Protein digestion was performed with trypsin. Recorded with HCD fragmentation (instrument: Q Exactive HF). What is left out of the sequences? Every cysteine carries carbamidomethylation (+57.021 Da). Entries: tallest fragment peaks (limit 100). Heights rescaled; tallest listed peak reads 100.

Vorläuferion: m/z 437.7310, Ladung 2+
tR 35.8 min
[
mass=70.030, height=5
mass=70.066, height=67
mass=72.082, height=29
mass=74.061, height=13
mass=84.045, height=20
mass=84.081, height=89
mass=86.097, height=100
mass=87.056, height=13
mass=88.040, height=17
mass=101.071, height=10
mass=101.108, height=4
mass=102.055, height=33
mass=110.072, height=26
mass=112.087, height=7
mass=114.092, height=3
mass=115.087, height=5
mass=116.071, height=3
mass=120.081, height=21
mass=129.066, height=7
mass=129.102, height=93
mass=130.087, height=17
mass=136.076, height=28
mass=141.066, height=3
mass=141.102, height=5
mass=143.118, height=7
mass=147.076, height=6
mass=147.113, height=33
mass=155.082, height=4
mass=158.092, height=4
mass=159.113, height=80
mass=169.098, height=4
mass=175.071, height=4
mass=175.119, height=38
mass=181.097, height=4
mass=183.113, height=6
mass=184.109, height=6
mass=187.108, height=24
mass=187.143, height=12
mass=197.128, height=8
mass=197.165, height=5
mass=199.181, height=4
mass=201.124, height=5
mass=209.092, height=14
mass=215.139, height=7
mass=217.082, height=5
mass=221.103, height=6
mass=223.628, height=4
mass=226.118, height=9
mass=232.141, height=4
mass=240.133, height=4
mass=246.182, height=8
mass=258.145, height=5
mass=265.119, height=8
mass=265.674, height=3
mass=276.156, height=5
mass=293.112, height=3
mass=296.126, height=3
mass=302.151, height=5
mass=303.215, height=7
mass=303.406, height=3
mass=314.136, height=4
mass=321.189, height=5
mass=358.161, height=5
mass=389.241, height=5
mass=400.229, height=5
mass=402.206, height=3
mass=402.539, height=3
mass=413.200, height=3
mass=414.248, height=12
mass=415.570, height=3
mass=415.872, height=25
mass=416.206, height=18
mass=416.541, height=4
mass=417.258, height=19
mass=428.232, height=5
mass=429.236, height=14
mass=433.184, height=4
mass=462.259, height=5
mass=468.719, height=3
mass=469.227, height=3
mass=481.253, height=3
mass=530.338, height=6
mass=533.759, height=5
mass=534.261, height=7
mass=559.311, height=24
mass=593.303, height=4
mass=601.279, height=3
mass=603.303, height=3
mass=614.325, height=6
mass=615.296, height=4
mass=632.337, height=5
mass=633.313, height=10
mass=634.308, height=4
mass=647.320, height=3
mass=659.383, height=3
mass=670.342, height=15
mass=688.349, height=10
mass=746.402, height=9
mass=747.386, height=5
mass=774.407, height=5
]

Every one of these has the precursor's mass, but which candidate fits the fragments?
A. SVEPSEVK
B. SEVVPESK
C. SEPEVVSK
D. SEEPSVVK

Best fit: A
The matched b and y ions number 7 for A, 3 for B, 3 for C and 3 for D.

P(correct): 98%
Fragment ions: 70.066 [immonium P], 72.082 [immonium V], 84.045 [immonium E-H2O], 84.081 [immonium K-NH3], 101.108 [immonium K], 102.055 [immonium E], 129.102 [y1-H2O], 130.087 [y1-NH3], 147.113 [y1], 159.113 [a2], 169.098 [b2-H2O], 187.108 [b2], 246.182 [y2], 296.126 [internal EPS-H2O], 314.136 [internal EPS], 413.200 [b4], 462.259 [y4], 559.311 [y5], 670.342 [y6-H2O], 688.349 [y6]